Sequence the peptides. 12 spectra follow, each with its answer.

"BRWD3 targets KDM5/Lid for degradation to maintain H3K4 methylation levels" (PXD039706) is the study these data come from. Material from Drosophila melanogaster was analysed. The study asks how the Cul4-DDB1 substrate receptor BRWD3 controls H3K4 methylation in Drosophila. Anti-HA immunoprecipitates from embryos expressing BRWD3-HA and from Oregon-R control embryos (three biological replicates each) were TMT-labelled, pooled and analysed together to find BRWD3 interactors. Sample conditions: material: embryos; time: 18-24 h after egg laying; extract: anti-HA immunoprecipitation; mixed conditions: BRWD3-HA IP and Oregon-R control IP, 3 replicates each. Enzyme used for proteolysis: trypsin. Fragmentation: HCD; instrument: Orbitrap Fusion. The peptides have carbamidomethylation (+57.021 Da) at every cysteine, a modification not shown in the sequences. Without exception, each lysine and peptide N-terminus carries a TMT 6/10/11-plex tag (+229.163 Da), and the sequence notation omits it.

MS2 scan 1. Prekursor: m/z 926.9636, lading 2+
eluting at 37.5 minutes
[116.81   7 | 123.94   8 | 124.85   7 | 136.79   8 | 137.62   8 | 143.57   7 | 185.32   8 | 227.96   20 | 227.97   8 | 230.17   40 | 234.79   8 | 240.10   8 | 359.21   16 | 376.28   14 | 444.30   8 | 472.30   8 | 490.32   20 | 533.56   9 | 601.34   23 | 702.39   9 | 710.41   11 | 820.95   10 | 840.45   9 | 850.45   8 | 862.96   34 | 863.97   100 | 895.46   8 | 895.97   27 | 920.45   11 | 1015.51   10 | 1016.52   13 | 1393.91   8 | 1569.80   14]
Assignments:
376.28	y1 +K
490.32	y2 +N
359.21	b1 +E
472.30	b2 +I
601.34	b3 +E
702.39	b4 +T
710.41	y4-64
1015.51	b7-64
444.30	a2
230.17	whole tag
1016.52	b7-64 isotope
Top hit: EIETTM[Oxidation]EM[Oxidation]HNK
Estimated probability: 99%
Calculated mass: 1851.9112 Da
Share of listed intensity explained: 34%
Bond coverage: 6 of 10

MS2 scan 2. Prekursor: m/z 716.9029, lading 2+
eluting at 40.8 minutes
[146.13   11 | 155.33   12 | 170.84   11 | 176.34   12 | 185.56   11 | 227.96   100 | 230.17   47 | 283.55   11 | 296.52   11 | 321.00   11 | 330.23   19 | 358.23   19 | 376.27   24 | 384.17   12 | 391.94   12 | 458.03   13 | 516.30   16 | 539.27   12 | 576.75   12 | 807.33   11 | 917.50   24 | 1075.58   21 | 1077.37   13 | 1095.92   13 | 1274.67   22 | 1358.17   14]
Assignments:
376.27	y1 +K
917.50	y6
1075.58	y8 +AS
358.23	b1 +Q
516.30	b3 +AS
330.23	a1
230.17	whole tag
Top hit: QASPNGCIK
Estimated probability: 90%
Calculated mass: 1431.7910 Da
Share of listed intensity explained: 34%
Bond coverage: 3 of 8

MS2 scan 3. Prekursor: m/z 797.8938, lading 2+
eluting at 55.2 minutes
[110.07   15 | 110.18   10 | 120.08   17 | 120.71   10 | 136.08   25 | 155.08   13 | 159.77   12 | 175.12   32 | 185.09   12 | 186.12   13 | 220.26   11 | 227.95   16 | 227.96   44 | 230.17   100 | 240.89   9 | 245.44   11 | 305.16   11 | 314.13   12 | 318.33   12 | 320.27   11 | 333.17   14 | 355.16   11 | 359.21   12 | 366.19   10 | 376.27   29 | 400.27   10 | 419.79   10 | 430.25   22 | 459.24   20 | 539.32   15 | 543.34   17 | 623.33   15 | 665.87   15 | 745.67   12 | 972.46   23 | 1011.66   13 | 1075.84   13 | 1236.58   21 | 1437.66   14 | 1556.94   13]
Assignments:
175.12	y1 +R
623.33	y5
1236.58	y11
359.21	b1 +E
430.25	b2 +A
972.46	b7
305.16	y2-17
459.24	y4-17
120.08	immonium F
230.17	whole tag
Top hit: EAANNNEFPGFR
Estimated probability: 90%
Calculated mass: 1593.7739 Da
Share of listed intensity explained: 39%
Bond coverage: 4 of 11

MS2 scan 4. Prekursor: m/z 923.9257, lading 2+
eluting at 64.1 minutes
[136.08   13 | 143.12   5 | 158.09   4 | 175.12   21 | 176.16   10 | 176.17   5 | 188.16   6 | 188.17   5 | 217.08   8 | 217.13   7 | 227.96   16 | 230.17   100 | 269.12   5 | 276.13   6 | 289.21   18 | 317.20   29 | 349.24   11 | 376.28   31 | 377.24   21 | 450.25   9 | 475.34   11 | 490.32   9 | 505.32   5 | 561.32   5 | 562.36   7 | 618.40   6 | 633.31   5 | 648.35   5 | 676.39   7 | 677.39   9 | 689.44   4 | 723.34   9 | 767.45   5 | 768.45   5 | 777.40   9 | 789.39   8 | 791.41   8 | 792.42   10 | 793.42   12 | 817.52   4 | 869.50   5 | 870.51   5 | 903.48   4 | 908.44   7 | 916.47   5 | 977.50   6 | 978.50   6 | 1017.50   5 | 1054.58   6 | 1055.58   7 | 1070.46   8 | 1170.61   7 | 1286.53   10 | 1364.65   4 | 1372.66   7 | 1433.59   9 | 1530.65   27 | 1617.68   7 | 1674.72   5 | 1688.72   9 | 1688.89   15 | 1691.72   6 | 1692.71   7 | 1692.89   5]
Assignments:
175.12	y1 +R
450.25	y3 +FQ
723.34	y6 +GSE
1070.46	y9 +MSE
1286.53	y11 +SE
1433.59	y12 +F
1530.65	y13 +P
317.20	b1 +S
561.32	b3 +PF
648.35	b4 +S
777.40	b5 +E
908.44	b6 +M
158.09	y1-17
289.21	a1
230.17	whole tag
Top hit: SPFSEMSEGSEFQR
Estimated probability: 99%
Calculated mass: 1845.8406 Da
Share of listed intensity explained: 41%
Bond coverage: 9 of 13

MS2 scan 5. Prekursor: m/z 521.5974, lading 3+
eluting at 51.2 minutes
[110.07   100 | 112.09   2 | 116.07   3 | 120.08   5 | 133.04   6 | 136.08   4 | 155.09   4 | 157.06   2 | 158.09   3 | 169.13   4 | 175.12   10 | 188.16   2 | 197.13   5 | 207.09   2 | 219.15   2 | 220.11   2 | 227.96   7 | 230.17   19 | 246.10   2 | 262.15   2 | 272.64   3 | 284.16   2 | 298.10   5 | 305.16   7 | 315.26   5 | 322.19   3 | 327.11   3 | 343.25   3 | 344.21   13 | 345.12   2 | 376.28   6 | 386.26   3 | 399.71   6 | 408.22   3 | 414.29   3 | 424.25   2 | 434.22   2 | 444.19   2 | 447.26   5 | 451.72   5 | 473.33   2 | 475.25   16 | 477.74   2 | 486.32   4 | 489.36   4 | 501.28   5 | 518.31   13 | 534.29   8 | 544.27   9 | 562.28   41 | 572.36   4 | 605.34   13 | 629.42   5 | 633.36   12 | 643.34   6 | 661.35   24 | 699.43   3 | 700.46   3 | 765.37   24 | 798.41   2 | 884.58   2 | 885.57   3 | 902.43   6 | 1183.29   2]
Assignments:
175.12	y1 +R
322.19	y2 +F
518.31	y4 +PV
605.34	y5 +S
765.37	y6 +C
902.43	y7 +H
451.72	y7^2
344.21	b1 +N
475.25	b2 +M
562.28	b3 +S
661.35	b4 +V
798.41	b5 +H
399.71	b5^2
158.09	y1-17
305.16	y2-17
501.28	y4-17
544.27	b3-18
643.34	b4-18
447.26	a2
534.29	a3
633.36	a4
169.13	int(PV-28)
197.13	int(PV)
284.16	int(SPV)
298.10	int(HC)
327.11	int(CSP-18)
345.12	int(CSP)
444.19	int(CSPV)
110.07	immonium H
112.09	immonium R-17
120.08	immonium F
133.04	immonium C(cam)
230.17	whole tag
Top hit: NMSVHCSPVFR
Estimated probability: 99%
Calculated mass: 1561.7696 Da
Share of listed intensity explained: 81%
Bond coverage: 9 of 10

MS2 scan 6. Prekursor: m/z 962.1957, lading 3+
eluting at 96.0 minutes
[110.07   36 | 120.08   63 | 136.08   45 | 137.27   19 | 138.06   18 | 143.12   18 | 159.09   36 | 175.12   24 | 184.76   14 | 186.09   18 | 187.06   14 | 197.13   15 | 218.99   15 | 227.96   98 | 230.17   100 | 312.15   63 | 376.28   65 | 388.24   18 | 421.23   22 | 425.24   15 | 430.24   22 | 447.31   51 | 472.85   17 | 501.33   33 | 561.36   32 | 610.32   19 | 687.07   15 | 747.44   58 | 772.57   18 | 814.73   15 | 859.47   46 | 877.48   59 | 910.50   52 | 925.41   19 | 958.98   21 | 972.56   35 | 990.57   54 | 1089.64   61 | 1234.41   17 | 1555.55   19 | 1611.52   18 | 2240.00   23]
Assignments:
376.28	y1 +K
447.31	y2 +A
561.36	y3 +N
747.44	y4 +W
910.50	y5 +Y
388.24	b2 +SA
501.33	b3 +L
877.48	b7
990.57	b8 +I
1089.64	b9 +V
859.47	b7-18
972.56	b8-18
186.09	int(NA)
197.13	int(VP)
312.15	int(PVD)
425.24	int(PVDL)
610.32	int(PVDLNA)
136.08	immonium Y
159.09	immonium W
230.17	whole tag
Top hit: SALSTTSIVPVDLNAYLYWNAK
Estimated probability: 90%
Calculated mass: 2883.5788 Da
Share of listed intensity explained: 62%
Bond coverage: 10 of 21

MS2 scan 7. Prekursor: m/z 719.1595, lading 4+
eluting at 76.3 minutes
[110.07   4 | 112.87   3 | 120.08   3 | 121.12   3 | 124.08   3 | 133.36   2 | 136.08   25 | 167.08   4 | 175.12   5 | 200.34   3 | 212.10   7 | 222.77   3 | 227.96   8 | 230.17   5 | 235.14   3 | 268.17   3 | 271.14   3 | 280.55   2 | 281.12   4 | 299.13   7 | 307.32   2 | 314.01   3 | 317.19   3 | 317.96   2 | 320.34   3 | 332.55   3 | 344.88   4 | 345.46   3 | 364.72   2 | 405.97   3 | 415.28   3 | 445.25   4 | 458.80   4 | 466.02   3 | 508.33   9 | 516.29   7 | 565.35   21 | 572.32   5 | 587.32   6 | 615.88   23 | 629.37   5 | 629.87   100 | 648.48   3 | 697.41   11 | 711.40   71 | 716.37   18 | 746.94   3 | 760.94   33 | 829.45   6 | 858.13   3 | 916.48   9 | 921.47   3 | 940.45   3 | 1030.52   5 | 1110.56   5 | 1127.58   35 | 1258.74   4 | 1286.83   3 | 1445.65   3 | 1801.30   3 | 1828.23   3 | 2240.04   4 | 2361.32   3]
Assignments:
175.12	y1 +R
317.19	y3 +AA
445.25	y4 +Q
516.29	y5 +A
587.32	y6 +A
716.37	y7 +E
829.45	y8 +I
916.48	y9 +S
1030.52	y10 +N
1127.58	y11 +P
415.28	b3^2 +KIE
458.80	b4^2 +S
508.33	b5^2 +V
565.35	b6^2 +N
1258.74	b7 +E
629.87	b7^2
711.40	b8^2 +Y
760.94	b9^2 +V
1110.56	y11-17
921.47	y17-17^2
212.10	int(PN)
271.14	int(AAQ)
281.12	int(PNS-18)
299.13	int(PNS)
136.08	immonium Y
230.17	whole tag
Top hit: KIESVNEYVLIPNSIEAAQAAR
Estimated probability: 99%
Calculated mass: 2872.6064 Da
Share of listed intensity explained: 73%
Bond coverage: 17 of 21

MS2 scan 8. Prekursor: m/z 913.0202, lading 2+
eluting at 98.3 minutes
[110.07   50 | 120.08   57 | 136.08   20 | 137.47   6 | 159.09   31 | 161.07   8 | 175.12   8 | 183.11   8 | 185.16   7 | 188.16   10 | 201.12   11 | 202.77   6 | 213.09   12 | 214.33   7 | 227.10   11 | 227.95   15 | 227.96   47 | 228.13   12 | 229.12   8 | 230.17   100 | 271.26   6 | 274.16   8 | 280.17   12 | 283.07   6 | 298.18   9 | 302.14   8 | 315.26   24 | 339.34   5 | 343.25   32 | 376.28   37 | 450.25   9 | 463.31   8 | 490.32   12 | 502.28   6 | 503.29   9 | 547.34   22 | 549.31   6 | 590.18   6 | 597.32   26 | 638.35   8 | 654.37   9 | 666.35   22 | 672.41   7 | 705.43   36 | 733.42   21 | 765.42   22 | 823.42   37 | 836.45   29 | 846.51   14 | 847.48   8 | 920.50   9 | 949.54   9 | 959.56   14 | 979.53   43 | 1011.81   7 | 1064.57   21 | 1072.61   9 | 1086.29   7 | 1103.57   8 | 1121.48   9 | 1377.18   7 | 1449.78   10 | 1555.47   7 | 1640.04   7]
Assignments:
376.28	y1 +K
654.37	y3 +YD
979.53	y6 +PEV
343.25	b1 +I
490.32	b2 +F
547.34	b3 +G
733.42	b4 +W
846.51	b5 +I
1072.61	b7 +PE
1449.78	b10 +VYD
315.26	a1
705.43	a4
120.08	immonium F
136.08	immonium Y
159.09	immonium W
230.17	whole tag
Top hit: IFGWIPEVYDK
Estimated probability: 99%
Calculated mass: 1824.0228 Da
Share of listed intensity explained: 45%
Bond coverage: 8 of 10

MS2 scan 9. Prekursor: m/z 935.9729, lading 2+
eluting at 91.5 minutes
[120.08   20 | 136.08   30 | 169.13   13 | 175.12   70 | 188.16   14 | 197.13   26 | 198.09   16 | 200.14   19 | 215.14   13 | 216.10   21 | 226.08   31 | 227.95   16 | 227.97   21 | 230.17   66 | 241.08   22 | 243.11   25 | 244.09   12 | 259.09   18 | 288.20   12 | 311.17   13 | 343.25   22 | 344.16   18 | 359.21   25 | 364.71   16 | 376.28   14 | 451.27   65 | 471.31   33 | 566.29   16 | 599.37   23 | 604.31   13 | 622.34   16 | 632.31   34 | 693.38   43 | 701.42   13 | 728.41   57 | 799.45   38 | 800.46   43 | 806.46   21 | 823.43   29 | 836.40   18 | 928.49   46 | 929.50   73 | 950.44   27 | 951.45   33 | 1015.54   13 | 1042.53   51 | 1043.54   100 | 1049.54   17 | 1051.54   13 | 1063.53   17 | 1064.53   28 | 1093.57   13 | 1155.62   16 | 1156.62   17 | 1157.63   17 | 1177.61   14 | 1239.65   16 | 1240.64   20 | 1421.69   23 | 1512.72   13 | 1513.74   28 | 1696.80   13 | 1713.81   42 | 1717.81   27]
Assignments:
175.12	y1 +R
288.20	y2 +I
451.27	y3 +Y
566.29	y4 +D
1239.65	y10
1512.72	y13 +GSE
359.21	b1 +E
632.31	b4 +GSE
836.40	b6 +FG
950.44	b7 +N
1063.53	b8 +L
604.31	a4
120.08	immonium F
136.08	immonium Y
230.17	whole tag
951.45	b7 isotope
1240.64	y10 isotope
Top hit: EGSEFGNLIEDYIR
Estimated probability: 99%
Calculated mass: 1869.9311 Da
Share of listed intensity explained: 29%
Bond coverage: 9 of 13

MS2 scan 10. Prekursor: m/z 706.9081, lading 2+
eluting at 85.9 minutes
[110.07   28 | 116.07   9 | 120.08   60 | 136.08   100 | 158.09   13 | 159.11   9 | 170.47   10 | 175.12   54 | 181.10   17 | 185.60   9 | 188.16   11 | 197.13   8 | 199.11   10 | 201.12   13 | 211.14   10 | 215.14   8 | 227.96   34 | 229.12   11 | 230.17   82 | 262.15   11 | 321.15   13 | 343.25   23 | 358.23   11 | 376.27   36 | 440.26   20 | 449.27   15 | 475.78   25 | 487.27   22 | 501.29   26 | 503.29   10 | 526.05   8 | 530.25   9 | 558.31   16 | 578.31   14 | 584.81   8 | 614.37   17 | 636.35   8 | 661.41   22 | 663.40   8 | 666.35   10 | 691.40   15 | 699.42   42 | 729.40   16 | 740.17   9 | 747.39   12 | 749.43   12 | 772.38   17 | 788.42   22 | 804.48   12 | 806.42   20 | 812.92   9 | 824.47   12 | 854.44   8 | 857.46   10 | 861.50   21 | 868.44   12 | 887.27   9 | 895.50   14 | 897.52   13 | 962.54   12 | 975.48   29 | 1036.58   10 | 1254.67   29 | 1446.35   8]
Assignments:
175.12	y1 +R
1036.58	y9
578.31	b3 +FSN
691.40	b4 +L
804.48	b5 +L
861.50	b6 +G
962.54	b7 +T
158.09	y1-17
321.15	y2-17
663.40	a4
120.08	immonium F
136.08	immonium Y
230.17	whole tag
Top hit: FSNLLGTIYR
Estimated probability: 99%
Calculated mass: 1411.8026 Da
Share of listed intensity explained: 34%
Bond coverage: 7 of 9

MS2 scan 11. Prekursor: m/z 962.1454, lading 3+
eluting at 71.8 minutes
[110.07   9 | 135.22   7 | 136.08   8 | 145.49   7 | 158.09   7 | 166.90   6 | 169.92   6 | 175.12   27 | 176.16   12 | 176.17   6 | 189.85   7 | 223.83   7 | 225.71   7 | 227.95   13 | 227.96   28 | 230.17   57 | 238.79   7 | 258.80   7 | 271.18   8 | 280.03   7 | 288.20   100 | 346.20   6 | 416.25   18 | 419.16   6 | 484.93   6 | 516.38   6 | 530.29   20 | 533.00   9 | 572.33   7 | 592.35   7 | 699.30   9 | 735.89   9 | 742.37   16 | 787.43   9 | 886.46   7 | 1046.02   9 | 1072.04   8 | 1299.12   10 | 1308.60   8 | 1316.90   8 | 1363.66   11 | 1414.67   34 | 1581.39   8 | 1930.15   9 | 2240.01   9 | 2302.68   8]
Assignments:
175.12	y1 +R
288.20	y2 +L
1414.67	y11
886.46	y12^2 +K
1072.04	y16^2
416.25	b1 +W
530.29	b2 +N
742.37	b4 +PD
735.89	b9^2
1046.02	b14^2
1299.12	b18^2
158.09	y1-17
271.18	y2-17
136.08	immonium Y
230.17	whole tag
Top hit: WNPDNAGEKPYMQTYEVDLR
Estimated probability: 90%
Calculated mass: 2883.4267 Da
Share of listed intensity explained: 56%
Bond coverage: 8 of 19

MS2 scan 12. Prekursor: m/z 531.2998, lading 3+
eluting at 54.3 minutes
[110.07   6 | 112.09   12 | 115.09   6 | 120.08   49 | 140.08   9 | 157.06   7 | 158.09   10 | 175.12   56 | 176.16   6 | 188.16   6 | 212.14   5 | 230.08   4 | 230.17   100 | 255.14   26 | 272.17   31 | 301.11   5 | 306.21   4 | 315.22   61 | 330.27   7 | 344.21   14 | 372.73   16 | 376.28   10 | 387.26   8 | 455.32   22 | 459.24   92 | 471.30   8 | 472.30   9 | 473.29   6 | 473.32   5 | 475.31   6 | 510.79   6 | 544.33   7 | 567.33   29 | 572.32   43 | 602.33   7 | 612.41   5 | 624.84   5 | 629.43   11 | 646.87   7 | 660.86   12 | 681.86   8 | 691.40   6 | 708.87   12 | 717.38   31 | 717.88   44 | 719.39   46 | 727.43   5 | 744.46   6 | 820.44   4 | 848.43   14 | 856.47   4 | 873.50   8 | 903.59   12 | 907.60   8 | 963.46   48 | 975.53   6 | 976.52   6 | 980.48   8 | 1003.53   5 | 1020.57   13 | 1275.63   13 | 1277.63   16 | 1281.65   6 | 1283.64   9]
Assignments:
175.12	y1 +R
272.17	y2 +P
629.43	y3 +K
315.22	y3^2
744.46	y4 +D
372.73	y4^2
873.50	y5 +E
1020.57	y6 +F
510.79	y6^2
567.33	y7^2 +L
624.84	y8^2 +D
344.21	b1 +N
459.24	b2 +D
572.32	b3 +L
719.39	b4 +F
848.43	b5 +E
963.46	b6 +D
660.86	b7^2 +K
158.09	y1-17
255.14	y2-17
612.41	y3-17
727.43	y4-17
856.47	y5-17
1003.53	y6-17
544.33	a3
691.40	a4
820.44	a5
455.32	int(KP)
473.29	int(DK)
602.33	int(EDK)
112.09	immonium R-17
120.08	immonium F
230.17	whole tag
Top hit: NDLFEDKPR
Estimated probability: 99%
Calculated mass: 1590.8772 Da
Share of listed intensity explained: 72%
Bond coverage: 8 of 8